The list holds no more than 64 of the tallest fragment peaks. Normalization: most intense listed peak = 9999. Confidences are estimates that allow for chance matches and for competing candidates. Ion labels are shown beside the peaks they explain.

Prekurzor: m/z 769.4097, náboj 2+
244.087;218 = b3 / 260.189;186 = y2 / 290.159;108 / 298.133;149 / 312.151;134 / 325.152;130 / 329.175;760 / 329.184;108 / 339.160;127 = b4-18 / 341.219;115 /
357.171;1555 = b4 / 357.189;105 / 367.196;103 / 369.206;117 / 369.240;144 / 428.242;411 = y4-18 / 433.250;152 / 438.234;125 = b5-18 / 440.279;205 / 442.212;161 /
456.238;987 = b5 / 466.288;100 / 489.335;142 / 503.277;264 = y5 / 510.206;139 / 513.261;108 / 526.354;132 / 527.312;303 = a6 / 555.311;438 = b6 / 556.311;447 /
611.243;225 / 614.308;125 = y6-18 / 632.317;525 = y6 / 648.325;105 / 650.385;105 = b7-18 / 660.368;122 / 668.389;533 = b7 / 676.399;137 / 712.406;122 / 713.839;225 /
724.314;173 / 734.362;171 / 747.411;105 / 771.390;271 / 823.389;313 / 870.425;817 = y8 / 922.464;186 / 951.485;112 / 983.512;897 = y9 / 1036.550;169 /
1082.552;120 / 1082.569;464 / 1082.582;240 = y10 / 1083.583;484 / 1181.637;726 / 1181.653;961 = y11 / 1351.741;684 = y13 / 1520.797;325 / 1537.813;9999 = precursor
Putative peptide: DAGIVVITHEGADLK
Confidence: 99%
Elemental formula: C67H112N18O23 | Theoretical neutral mass: 1536.8148 Da | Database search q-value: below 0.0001 | Stretches of unproven order: D1-A2, T8-H9, G11-D13, L14-K15

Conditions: The enzyme used for digestion was trypsin.